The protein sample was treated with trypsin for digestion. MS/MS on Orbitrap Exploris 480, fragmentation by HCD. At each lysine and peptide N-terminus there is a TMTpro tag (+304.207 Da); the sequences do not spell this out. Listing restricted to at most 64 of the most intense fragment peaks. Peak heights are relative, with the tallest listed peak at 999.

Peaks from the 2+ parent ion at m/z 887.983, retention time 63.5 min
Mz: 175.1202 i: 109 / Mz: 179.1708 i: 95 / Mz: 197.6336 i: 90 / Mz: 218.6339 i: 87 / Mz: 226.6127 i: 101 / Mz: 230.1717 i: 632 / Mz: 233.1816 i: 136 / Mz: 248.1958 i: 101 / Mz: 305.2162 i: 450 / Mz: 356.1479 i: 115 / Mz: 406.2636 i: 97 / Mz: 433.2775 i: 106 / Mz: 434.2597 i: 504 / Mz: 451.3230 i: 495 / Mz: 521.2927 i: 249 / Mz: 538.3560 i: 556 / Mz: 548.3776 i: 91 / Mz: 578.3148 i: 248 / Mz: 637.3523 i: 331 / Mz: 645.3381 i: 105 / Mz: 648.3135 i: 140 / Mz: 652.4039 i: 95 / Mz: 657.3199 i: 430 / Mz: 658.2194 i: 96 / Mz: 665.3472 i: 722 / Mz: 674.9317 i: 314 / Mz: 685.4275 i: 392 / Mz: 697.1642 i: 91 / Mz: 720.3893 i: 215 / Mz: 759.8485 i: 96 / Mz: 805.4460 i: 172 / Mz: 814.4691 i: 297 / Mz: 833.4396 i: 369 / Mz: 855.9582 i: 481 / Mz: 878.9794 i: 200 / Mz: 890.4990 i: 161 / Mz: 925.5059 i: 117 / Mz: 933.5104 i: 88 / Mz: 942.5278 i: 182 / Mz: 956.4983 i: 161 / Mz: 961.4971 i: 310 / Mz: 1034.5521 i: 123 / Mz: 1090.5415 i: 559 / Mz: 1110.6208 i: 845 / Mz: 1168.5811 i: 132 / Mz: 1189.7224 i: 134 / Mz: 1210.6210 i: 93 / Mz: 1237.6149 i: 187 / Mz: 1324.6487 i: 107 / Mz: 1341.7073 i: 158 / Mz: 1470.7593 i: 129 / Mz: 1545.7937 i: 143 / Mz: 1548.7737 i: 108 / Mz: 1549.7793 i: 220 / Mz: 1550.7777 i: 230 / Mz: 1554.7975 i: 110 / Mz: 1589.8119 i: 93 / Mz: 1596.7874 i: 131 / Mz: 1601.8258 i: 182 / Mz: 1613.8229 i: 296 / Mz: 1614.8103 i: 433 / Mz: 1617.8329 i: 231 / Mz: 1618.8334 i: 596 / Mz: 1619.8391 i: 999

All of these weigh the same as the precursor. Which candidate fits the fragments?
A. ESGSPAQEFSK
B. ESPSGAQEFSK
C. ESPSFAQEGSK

The peptide is ESGSPAQEFSK (A). Matched b and y ions: 16 for A, 13 for B and 7 for C.

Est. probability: 99%
Explained peaks:
tag ion 305.2162
a1 406.2636
b1 434.2597
y1 451.3230
b2 521.2927
y2 538.3560
b3 578.3148
a4 637.3523
b4 665.3472
y3 685.4275
a6 805.4460
y4 814.4691
b6 833.4396
precursor-H2O^2 878.9794
y5-NH3 925.5059
y5 942.5278
b7 961.4971
b8 1090.5415
y7 1110.6208
b9 1237.6149
b10 1324.6487
y10 1341.7073